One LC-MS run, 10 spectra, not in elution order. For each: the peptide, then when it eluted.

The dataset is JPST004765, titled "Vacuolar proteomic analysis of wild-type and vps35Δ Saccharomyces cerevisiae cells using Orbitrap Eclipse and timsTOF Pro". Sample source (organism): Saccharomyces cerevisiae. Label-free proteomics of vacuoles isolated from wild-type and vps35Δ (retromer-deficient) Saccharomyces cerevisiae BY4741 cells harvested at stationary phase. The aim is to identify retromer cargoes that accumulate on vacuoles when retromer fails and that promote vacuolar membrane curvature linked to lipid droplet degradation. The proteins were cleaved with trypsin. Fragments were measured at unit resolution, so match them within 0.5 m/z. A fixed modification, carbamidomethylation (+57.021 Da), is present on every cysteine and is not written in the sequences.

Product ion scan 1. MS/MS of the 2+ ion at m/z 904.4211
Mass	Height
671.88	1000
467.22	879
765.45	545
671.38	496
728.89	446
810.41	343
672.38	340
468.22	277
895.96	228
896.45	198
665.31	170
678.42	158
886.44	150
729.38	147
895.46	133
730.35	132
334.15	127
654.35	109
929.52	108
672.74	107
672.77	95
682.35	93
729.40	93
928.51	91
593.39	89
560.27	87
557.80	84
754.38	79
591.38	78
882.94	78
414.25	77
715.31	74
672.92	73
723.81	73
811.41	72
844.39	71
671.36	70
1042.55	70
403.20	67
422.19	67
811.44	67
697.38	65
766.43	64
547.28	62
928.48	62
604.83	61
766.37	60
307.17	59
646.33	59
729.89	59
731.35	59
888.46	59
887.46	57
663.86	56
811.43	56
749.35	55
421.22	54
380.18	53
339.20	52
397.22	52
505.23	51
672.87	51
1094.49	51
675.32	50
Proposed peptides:
- STYDPTTNYSSTTTLR - 0.99
Peak identities: 334.15 b3-H2O; 467.22 b4; 468.22 b4 iso1; 591.38 y5; 665.31 b6; 671.38 y12²⁺; 678.42 y6; 728.89 y13²⁺; 765.45 y7; 766.37 b7; 810.41 y14²⁺; 895.46 prec-H2O²⁺; 928.51 y8; 1042.55 y9
Retention time: 12.4 min

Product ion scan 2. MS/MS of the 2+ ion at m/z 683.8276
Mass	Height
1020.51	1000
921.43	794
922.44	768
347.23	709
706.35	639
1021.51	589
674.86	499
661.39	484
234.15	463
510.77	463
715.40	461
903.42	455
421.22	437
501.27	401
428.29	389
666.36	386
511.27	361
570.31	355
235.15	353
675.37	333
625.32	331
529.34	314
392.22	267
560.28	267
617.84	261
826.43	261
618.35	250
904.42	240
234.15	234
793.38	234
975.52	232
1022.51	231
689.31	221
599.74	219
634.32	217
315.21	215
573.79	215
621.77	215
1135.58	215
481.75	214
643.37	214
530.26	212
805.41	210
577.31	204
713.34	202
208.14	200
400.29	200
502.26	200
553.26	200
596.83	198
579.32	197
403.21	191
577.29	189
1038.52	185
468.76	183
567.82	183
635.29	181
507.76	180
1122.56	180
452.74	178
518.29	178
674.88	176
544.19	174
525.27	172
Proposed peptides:
- VYEQGESQVLTN - 0.99
Peak identities: 234.15 y2; 347.23 y3; 392.22 b3; 560.28 b5-NH3; 577.31 b5; 643.37 y6-H2O; 661.39 y6; 674.86 prec-H2O²⁺; 689.31 b6-NH3; 706.35 b6; 793.38 b7; 903.42 b8-H2O; 921.43 b8; 975.52 y9; 1020.51 b9; 1021.51 b9 iso1
Retention time: 11.6 min

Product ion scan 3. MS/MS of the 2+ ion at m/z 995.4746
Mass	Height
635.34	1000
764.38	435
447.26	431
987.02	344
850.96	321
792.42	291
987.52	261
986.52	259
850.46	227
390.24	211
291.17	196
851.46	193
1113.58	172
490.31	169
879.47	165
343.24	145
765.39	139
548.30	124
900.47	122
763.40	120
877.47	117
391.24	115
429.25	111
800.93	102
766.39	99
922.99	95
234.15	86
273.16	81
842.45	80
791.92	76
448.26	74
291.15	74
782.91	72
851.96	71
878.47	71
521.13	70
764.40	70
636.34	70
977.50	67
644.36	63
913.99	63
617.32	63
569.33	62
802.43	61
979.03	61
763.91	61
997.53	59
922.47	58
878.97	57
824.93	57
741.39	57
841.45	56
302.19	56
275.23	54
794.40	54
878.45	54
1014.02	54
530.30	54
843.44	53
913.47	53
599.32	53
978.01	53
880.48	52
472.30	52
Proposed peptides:
- GTIAFDTHGNVIESTGVGSQ - 0.99
Peak identities: 234.15 y2; 273.16 y3-H2O; 291.17 y3; 343.24 b4; 390.24 y4; 429.25 y5-H2O; 447.26 y5; 448.26 y5 iso1; 472.30 b5-H2O; 490.31 b5; 530.30 y6-H2O; 548.30 y6; 617.32 y7-H2O; 635.34 y7; 636.34 y7 iso1; 764.38 y8; 800.93 b16²⁺; 843.44 b8; 850.46 b17²⁺; 877.47 y9; 878.45 y9 iso1; 900.47 b9; 997.53 b10-NH3; 1113.58 b11
Retention time: 16.5 min

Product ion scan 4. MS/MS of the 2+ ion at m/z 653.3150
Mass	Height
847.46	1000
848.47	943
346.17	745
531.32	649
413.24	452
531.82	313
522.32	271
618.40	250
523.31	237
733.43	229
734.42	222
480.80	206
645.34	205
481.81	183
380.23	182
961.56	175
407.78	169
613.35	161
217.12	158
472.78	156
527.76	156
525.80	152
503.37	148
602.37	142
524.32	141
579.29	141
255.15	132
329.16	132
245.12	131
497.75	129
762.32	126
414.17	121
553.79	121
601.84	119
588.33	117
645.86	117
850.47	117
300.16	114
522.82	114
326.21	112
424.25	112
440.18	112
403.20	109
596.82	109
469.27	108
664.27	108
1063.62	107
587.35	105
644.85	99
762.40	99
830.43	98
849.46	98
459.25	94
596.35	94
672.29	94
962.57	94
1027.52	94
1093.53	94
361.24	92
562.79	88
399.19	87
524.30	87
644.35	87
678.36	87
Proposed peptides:
- DETINDDSLRK - 0.99
Peak identities: 217.12 a2; 245.12 b2; 346.17 b3; 424.25 y7²⁺; 459.25 b4; 480.80 y8²⁺; 503.37 y4; 531.32 y9²⁺; 618.40 y5; 644.35 prec-H2O²⁺; 733.43 y6; 830.43 y7-NH3; 847.46 y7
Retention time: 8.8 min

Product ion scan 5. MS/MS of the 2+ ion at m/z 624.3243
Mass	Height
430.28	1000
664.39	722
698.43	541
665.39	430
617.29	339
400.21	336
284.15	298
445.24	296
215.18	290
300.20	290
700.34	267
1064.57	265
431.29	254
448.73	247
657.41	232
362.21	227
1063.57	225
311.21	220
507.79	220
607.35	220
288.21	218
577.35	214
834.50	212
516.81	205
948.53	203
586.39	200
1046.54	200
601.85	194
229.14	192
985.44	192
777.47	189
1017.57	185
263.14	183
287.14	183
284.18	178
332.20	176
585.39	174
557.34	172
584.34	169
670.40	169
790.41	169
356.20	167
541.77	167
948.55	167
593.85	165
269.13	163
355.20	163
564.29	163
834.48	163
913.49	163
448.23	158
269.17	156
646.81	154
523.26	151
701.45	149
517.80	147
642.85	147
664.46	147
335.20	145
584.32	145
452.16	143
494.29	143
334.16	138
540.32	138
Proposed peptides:
- AIDNGLSFPWK - 0.99
Peak identities: 300.20 b3; 430.28 y3; 431.29 y3 iso1; 577.35 y4; 584.34 b6; 664.39 y5; 777.47 y6; 834.50 y7; 948.53 y8; 1046.54 y9-NH3; 1063.57 y9
Retention time: 20.6 min

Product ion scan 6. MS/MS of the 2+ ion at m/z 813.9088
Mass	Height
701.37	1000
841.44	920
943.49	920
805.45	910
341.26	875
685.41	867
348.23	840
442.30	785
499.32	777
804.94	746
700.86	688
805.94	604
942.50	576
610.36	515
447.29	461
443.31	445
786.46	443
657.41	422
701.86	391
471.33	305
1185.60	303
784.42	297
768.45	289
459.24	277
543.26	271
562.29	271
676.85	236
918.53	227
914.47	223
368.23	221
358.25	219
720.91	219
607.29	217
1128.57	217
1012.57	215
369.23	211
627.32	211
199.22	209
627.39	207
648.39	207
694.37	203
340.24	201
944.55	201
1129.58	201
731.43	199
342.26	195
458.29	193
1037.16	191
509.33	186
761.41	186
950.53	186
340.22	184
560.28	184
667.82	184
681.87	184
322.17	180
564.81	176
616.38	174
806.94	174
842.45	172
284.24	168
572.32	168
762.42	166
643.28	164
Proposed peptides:
- LINTGWTGSSYVSGGK - 0.99
Peak identities: 199.22 a2; 341.26 b3; 348.23 y4; 442.30 b4; 447.29 y5; 471.33 a5; 499.32 b5; 564.81 y11²⁺; 610.36 y6; 657.41 a6; 685.41 b6; 700.86 y14²⁺; 768.45 b7-H2O; 784.42 y8; 786.46 b7; 804.94 prec-H2O²⁺; 841.44 y9; 842.45 y9 iso1; 942.50 y10; 1128.57 y11; 1185.60 y12
Retention time: 15.5 min

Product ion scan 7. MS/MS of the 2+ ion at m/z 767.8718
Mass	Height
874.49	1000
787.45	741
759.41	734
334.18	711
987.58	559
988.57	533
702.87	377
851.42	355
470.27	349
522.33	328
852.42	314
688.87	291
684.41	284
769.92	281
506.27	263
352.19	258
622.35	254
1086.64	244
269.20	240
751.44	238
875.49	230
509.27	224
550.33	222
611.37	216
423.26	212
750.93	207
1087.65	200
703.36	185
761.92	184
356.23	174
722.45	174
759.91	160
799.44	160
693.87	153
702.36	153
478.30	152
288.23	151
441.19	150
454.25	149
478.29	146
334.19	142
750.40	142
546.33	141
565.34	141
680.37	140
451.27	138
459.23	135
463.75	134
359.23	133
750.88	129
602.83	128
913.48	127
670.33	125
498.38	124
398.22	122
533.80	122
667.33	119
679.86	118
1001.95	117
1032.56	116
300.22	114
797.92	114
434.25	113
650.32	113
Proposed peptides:
- HGQWLNDLTNSHL - 0.99
Peak identities: 269.20 y2; 356.23 y3; 470.27 y4; 509.27 b4; 622.35 b5; 667.33 y6-NH3; 684.41 y6; 799.44 y7; 851.42 b7; 913.48 y8
Retention time: 17.9 min

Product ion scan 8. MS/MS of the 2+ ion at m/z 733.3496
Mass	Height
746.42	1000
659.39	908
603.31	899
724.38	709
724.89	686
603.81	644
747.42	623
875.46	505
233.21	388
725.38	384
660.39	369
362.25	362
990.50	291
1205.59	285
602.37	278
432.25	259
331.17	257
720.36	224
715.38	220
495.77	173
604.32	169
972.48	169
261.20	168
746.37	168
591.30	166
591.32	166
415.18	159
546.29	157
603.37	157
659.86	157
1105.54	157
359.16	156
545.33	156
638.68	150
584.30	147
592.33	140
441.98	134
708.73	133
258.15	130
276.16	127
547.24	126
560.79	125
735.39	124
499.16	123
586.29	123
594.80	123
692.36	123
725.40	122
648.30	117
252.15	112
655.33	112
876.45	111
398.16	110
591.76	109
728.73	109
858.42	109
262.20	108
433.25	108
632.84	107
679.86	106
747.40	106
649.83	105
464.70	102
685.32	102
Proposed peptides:
- FLTNDESGGLREQ - 0.99
Peak identities: 233.21 a2; 258.15 y2-H2O; 261.20 b2; 276.16 y2; 362.25 b3; 432.25 y3; 495.77 y9²⁺; 545.33 y4; 591.30 b5; 602.37 y5; 603.31 y11²⁺; 659.39 y6; 659.86 y12²⁺; 692.36 a6; 720.36 b6; 724.38 prec-H2O²⁺; 746.42 y7; 747.40 y7 iso1; 858.42 y8-NH3; 875.46 y8; 876.45 y8 iso1; 972.48 y9-H2O; 990.50 y9; 1205.59 y11
Retention time: 12.5 min

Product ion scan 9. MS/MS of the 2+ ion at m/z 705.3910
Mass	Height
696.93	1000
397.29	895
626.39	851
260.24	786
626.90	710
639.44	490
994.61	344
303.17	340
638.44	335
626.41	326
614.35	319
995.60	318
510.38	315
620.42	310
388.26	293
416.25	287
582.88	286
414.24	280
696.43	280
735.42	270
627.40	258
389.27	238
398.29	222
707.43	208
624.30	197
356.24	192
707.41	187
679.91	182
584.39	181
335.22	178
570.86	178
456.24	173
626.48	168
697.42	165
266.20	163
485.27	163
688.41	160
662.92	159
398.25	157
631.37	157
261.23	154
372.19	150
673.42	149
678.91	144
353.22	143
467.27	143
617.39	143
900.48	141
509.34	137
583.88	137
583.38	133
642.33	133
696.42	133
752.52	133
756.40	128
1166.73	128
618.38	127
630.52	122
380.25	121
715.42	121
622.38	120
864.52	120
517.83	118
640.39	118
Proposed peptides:
- SASGINELQLHKL - 0.99
Peak identities: 260.24 y2; 303.17 b4; 380.25 y3-NH3; 388.26 a5; 397.29 y3; 416.25 b5; 510.38 y4; 582.88 y10²⁺; 620.42 y5-H2O; 626.39 y11²⁺; 638.44 y5; 642.33 b7-NH3; 696.43 prec-H2O²⁺; 900.48 b9; 994.61 y8
Retention time: 15.0 min

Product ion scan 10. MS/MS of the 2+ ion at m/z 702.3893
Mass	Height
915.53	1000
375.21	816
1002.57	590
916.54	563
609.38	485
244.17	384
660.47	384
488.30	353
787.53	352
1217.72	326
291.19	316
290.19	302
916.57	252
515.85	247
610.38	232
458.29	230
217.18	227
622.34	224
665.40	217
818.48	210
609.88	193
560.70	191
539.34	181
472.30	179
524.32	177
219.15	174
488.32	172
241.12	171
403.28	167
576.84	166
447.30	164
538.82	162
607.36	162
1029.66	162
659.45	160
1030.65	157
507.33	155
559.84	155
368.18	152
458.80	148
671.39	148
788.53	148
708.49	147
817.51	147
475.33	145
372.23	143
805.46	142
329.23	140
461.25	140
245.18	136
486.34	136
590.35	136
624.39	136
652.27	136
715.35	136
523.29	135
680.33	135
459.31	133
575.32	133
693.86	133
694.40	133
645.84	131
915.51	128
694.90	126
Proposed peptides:
- VPIHIVQELMGPA - 0.99
Peak identities: 244.17 y3; 375.21 y4; 447.30 b4; 488.30 y5; 609.38 b11²⁺; 659.45 b6; 787.53 b7; 788.53 b7 iso1; 1029.66 b9; 1217.72 b11
Retention time: 21.9 min